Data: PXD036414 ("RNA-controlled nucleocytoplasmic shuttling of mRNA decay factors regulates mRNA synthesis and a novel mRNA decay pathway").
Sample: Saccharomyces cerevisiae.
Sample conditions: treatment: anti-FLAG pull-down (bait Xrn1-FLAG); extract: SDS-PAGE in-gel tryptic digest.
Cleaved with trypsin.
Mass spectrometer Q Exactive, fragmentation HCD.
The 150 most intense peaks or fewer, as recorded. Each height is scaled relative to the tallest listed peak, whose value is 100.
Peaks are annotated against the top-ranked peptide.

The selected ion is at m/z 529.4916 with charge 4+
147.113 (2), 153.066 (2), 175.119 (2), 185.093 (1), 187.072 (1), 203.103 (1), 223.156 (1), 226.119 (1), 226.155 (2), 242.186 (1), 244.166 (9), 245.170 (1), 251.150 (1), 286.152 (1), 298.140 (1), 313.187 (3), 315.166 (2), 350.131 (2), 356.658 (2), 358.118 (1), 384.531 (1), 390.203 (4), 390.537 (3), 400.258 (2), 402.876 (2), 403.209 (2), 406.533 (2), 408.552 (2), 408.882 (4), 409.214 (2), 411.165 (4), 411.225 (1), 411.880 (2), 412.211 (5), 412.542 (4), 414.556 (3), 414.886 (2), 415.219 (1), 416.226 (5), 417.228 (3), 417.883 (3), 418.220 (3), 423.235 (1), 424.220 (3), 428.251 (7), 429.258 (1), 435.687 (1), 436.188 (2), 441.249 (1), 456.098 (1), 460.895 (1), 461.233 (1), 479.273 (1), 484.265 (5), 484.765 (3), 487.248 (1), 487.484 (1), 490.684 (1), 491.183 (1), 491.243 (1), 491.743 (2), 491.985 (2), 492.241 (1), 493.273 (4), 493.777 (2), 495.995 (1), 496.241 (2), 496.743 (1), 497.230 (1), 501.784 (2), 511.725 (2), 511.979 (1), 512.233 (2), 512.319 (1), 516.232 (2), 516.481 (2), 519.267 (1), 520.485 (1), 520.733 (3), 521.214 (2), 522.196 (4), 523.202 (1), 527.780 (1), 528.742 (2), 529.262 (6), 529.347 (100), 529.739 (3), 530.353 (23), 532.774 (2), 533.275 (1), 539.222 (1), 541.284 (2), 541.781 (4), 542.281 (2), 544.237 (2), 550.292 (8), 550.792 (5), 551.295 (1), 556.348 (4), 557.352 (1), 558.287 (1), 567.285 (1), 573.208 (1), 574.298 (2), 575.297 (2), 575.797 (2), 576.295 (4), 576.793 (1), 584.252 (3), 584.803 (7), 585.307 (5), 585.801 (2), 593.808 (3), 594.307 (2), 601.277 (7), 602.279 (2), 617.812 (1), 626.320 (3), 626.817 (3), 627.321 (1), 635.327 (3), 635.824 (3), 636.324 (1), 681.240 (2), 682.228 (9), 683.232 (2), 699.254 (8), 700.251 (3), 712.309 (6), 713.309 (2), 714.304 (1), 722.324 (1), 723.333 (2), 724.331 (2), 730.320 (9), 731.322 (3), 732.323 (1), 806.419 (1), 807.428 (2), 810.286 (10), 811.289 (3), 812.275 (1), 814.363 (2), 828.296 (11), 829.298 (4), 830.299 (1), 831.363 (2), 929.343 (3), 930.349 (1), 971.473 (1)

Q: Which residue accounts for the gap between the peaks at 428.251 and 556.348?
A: The gap amounts to 128.097; the matching residue is lysine (K) at residue mass 128.095.

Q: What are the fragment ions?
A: 147.113 [y1 +K], 244.166 [y2 +P], 411.165 [y3 +S[Phospho]], 539.222 [y4 +Q], 699.254 [y5 +C[Carbamidomethyl]], 350.131 [y5^2], 828.296 [y6 +E], 929.343 [y7 +T], 315.166 [b3 +KGE], 428.251 [b4 +I], 556.348 [b5 +K], 493.273 [b10^2], 550.292 [b11^2 +N], 593.808 [b12^2 +S], 226.155 [y2-H2O], 313.187 [y3-H3PO4], 441.249 [y4-H3PO4], 521.214 [y4-H2O], 522.196 [y4-NH3], 601.277 [y5-H3PO4], 681.240 [y5-H2O], 682.228 [y5-NH3], 730.320 [y6-H3PO4], 810.286 [y6-H2O], 831.363 [y7-H3PO4], 298.140 [b3-NH3], 411.225 [b4-NH3], 484.265 [b10-H2O^2], 541.284 [b11-H2O^2], 541.781 [b11-NH3^2], 584.803 [b12-H2O^2], 635.327 [b13-H2O^2], 400.258 [a4], 185.093 [internal PS], 187.072 [internal GE], 242.186 [internal IK], 456.098 [internal C[Carbamidomethyl]QS[Phospho]], 544.237 [internal PSSGTN], 245.170 [y2+i], 429.258 [b4+i], 484.765 [b10-H2O^2+i], 493.777 [b10^2+i], 523.202 [y4-NH3+i], 542.281 [b11-NH3^2+i], 550.792 [b11^2+i], 551.295 [b11^2+2i], 557.352 [b5+i], 585.307 [b12-H2O^2+i], 594.307 [b12^2+i], 602.279 [y5-H3PO4+i], 635.824 [b13-H2O^2+i], 636.324 [b13-H2O^2+2i], 683.232 [y5-NH3+i], 700.251 [y5+i], 731.322 [y6-H3PO4+i], 732.323 [y6-H3PO4+2i], 811.289 [y6-H2O+i], 829.298 [y6+i], 830.299 [y6+2i], 930.349 [y7+i]

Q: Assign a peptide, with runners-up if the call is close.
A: KGEIKPSSGTNSTEC[Carbamidomethyl]QS[Phospho]PK, confident

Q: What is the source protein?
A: 5'-3' exoribonuclease 1 (XRN1, P22147), residues 1494 to 1512.

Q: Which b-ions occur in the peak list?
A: b3, b4, b5, b10, b11 and b12.